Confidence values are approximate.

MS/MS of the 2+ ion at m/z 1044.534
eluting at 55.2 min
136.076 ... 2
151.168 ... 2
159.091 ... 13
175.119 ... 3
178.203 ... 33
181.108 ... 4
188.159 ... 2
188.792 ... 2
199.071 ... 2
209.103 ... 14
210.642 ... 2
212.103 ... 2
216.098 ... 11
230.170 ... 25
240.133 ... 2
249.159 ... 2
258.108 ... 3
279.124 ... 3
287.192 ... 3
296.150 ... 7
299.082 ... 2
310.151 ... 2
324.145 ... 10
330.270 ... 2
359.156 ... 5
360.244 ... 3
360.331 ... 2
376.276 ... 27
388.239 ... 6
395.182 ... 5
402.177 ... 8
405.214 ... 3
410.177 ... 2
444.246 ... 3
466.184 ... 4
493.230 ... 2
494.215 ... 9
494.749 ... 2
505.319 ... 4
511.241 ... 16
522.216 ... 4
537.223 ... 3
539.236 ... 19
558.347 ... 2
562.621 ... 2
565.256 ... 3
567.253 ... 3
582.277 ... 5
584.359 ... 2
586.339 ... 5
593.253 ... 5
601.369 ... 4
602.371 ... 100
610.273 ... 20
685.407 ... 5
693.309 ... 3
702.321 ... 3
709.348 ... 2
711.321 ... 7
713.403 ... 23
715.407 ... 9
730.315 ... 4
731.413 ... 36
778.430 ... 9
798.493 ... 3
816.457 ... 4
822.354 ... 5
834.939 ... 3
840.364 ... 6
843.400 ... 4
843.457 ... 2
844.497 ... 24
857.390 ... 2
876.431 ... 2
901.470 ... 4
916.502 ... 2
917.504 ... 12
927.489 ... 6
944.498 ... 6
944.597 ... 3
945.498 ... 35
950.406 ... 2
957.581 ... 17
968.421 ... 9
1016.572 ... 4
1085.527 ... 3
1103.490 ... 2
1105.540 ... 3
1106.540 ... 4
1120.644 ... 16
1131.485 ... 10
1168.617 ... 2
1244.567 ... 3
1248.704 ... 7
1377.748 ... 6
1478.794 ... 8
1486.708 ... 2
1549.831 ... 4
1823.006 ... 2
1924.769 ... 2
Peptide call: TNWHATEQYIIEPEK[+229.1629]
Confidence: confident, 99%
Elemental formula: C92[13C]4H143N22[15N]O29
Source protein: Dimethylglycine dehydrogenase, mitochondrial (Dmgdh, Q9DBT9)
Protein positions: 147-161
Species: Mus musculus
Neutral mass: 2087.053 Da
Annotated peaks: 136.076: imm(Y), 159.091: imm(W), 181.108: internal HA-CO, 199.071: b2-NH3, 209.103: internal HA, 216.098: b2, 230.170: tag ion, 258.108: internal EQ, 296.150: internal WH-CO, 310.151: internal HAT, 324.145: internal WH, 359.156: internal TEQ, 376.276: y1, 395.182: internal WHA, 402.177: b3, 405.214: internal QYI, 505.319: y2, 511.241: a4, 522.216: internal TEQY, 539.236: b4, 582.277: a5, 584.359: y3-H2O, 602.371: y3, 610.273: b5, 693.309: b6-H2O, 711.321: b6, 713.403: y4-H2O, 731.413: y4, 822.354: b7-H2O, 834.939: y12-H2O++, 840.364: b7, 844.497: y5, 950.406: b8-H2O, 957.581: y6, 968.421: b8, 1103.490: a9, 1120.644: y7, 1131.485: b9, 1244.567: b10, 1248.704: y8, 1377.748: y9, 1478.794: y10, 1486.708: b12, 1549.831: y11

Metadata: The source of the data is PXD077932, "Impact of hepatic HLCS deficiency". The sample derives from Mus musculus. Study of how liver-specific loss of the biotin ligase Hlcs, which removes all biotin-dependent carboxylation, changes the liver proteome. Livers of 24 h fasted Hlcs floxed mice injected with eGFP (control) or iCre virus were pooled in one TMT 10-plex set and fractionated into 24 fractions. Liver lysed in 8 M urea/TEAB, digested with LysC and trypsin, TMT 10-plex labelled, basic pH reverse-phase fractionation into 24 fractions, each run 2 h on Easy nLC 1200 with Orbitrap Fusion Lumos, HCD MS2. Conditions of this sample: run type: fraction series; material: liver; genotype: Hlcs floxed; time: 24 h fasted; tmt mix: eGFP-injected control and iCre-injected Hlcs liver knockout; fraction: 23. The proteins were cleaved with trypsin. Precursors were fragmented using HCD; instrument: Orbitrap Fusion Lumos.